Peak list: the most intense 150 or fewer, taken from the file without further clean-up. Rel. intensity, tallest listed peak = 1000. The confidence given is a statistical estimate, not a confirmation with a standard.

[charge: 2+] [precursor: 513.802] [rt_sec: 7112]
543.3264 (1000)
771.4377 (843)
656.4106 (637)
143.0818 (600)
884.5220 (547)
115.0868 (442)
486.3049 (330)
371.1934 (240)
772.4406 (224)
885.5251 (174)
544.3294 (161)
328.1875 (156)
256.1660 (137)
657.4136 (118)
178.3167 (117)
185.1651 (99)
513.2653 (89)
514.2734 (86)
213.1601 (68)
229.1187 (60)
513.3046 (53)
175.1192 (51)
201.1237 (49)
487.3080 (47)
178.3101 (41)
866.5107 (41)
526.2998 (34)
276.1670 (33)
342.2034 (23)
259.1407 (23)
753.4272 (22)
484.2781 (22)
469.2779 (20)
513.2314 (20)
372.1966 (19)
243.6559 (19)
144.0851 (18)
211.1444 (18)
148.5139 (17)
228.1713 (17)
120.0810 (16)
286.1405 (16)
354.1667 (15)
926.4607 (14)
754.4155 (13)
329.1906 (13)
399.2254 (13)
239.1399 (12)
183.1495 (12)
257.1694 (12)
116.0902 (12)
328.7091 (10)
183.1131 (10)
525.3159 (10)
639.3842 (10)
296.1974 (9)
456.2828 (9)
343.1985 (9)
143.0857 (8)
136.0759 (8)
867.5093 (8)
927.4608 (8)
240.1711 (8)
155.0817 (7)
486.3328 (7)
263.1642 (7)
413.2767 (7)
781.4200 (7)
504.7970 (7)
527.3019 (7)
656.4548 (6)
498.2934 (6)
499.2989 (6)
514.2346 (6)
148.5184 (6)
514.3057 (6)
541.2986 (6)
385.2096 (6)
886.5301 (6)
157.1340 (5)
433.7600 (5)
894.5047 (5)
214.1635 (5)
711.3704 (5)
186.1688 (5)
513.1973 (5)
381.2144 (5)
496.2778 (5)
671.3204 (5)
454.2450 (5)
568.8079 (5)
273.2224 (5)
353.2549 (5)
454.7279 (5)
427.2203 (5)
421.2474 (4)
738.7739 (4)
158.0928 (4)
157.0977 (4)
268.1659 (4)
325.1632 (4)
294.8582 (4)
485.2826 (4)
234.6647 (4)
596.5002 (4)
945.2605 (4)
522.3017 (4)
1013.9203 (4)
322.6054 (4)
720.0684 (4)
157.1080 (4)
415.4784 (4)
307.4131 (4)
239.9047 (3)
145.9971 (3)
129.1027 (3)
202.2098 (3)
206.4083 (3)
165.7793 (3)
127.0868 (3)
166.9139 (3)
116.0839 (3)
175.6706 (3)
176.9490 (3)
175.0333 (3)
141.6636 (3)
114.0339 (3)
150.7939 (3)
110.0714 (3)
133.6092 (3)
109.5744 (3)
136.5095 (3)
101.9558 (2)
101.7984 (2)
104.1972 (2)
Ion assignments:
115.0868	a1
116.0902	a1 M+1
127.0868	internal GP-CO
143.0818	b1
144.0851	b1 M+1
155.0817	internal GP
157.1080	y1-H2O
158.0928	y1-NH3
175.1192	y1
183.1495	internal PI-CO
201.1237	internal LD-CO
211.1444	internal PI
228.1713	a2
229.1187	internal LD
243.6559	y4²⁺
256.1660	b2
257.1694	b2 M+1
259.1407	y2-NH3
263.1642	y5-H2O²⁺
268.1659	internal LGP
276.1670	y2
286.1405	internal DLG
328.7091	y6²⁺
342.2034	internal LDL
343.1985	a3
371.1934	b3
372.1966	b3 M+1
399.2254	internal LDLG
433.7600	y8-H2O²⁺
456.2828	a4
469.2779	y4-NH3
484.2781	b4
485.2826	b4 M+1
486.3049	y4
487.3080	y4 M+1
504.7970	precursor-H2O²⁺
513.3046	a5
514.3057	a5 M+1
525.3159	y5-H2O
526.2998	y5-NH3
527.3019	y5-NH3 M+1
541.2986	b5
543.3264	y5
544.3294	y5 M+1
639.3842	y6-NH3
656.4106	y6
657.4136	y6 M+1
753.4272	y7-H2O
754.4155	y7-NH3
771.4377	y7
772.4406	y7 M+1
866.5107	y8-H2O
867.5093	y8-H2O M+1
884.5220	y8
885.5251	y8 M+1
886.5301	y8 M+2
Possible identities:
  [+43.0058]-VLDLGPITR (75%)
Observed mass: 1025.589 Da

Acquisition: Derived from Homo sapiens. The proteins were cleaved with trypsin. Precursor fragmentation: HCD.